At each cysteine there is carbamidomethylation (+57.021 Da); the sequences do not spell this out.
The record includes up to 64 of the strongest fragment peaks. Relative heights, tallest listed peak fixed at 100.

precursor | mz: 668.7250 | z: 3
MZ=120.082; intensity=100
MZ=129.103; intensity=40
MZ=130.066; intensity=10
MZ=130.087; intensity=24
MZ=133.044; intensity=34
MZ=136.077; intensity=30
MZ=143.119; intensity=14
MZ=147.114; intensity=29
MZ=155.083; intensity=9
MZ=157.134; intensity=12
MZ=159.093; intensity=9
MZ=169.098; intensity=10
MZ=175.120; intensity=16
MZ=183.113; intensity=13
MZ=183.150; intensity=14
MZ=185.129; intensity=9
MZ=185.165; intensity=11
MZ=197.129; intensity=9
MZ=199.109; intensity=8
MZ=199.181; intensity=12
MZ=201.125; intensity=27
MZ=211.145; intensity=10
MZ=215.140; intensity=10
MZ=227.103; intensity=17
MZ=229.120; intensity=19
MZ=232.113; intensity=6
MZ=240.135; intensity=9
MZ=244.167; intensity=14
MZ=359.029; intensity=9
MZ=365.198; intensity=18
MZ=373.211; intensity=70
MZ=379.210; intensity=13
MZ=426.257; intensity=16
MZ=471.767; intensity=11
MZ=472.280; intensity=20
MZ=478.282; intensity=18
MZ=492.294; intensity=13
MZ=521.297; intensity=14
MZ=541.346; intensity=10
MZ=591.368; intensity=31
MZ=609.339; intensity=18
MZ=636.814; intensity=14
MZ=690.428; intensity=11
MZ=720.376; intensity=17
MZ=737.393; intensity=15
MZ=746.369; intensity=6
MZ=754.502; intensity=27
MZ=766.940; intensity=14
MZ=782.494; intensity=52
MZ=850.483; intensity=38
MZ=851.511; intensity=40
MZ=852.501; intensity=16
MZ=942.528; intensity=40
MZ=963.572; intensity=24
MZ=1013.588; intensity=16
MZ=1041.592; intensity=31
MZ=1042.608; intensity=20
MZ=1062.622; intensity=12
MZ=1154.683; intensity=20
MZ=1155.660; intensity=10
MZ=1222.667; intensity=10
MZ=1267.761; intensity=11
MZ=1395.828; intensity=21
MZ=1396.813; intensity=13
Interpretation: RIGITAGLCVLIQHVPEK
Confidence: confident
Calculated mass: 2003.1350 Da; Bond coverage: 10 of 17; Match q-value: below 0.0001; Neutral mass: 2003.153 Da
Peak labels:
MZ=120.082; intensity=100; ion=?
MZ=129.103; intensity=40; ion=y1-H2O
MZ=130.066; intensity=10; ion=y2-NH3²⁺
MZ=130.087; intensity=24; ion=y1-NH3
MZ=133.044; intensity=34; ion=immonium C(cam)
MZ=136.077; intensity=30; ion=?
MZ=143.119; intensity=14; ion=?
MZ=147.114; intensity=29; ion=y1
MZ=155.083; intensity=9; ion=?
MZ=157.134; intensity=12; ion=?
MZ=159.093; intensity=9; ion=?
MZ=169.098; intensity=10; ion=?
MZ=175.120; intensity=16; ion=?
MZ=183.113; intensity=13; ion=?
MZ=183.150; intensity=14; ion=?
MZ=185.129; intensity=9; ion=?
MZ=185.165; intensity=11; ion=?
MZ=197.129; intensity=9; ion=int VP
MZ=199.109; intensity=8; ion=int PE-CO
MZ=199.181; intensity=12; ion=?
MZ=201.125; intensity=27; ion=?
MZ=211.145; intensity=10; ion=?
MZ=215.140; intensity=10; ion=int IT
MZ=227.103; intensity=17; ion=int PE
MZ=229.120; intensity=19; ion=?
MZ=232.113; intensity=6; ion=?
MZ=240.135; intensity=9; ion=?
MZ=244.167; intensity=14; ion=?
MZ=359.029; intensity=9; ion=?
MZ=365.198; intensity=18; ion=int QHV
MZ=373.211; intensity=70; ion=y3
MZ=379.210; intensity=13; ion=int IQH
MZ=426.257; intensity=16; ion=?
MZ=471.767; intensity=11; ion=b9²⁺
MZ=472.280; intensity=20; ion=y4
MZ=478.282; intensity=18; ion=int IQHV
MZ=492.294; intensity=13; ion=int LIQH
MZ=521.297; intensity=14; ion=b10²⁺
MZ=541.346; intensity=10; ion=b5
MZ=591.368; intensity=31; ion=?
MZ=609.339; intensity=18; ion=y5
MZ=636.814; intensity=14; ion=?
MZ=690.428; intensity=11; ion=?
MZ=720.376; intensity=17; ion=y6-NH3
MZ=737.393; intensity=15; ion=y6
MZ=746.369; intensity=6; ion=?
MZ=754.502; intensity=27; ion=a8
MZ=766.940; intensity=14; ion=b14²⁺
MZ=782.494; intensity=52; ion=b8
MZ=850.483; intensity=38; ion=y7
MZ=851.511; intensity=40; ion=?
MZ=852.501; intensity=16; ion=?
MZ=942.528; intensity=40; ion=b9
MZ=963.572; intensity=24; ion=y8
MZ=1013.588; intensity=16; ion=?
MZ=1041.592; intensity=31; ion=b10
MZ=1042.608; intensity=20; ion=?
MZ=1062.622; intensity=12; ion=y9
MZ=1154.683; intensity=20; ion=b11
MZ=1155.660; intensity=10; ion=?
MZ=1222.667; intensity=10; ion=y10
MZ=1267.761; intensity=11; ion=b12
MZ=1395.828; intensity=21; ion=b13
MZ=1396.813; intensity=13; ion=?

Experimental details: Organism of origin: Arabidopsis thaliana. The sample: strain: Col-0; genotype: wild type; material: seedlings (cotyledons); treatment: lincomycin; time: 6 days after sowing; extract: soluble protein fraction. The digesting enzyme was trypsin. Analysis was carried out on Q Exactive.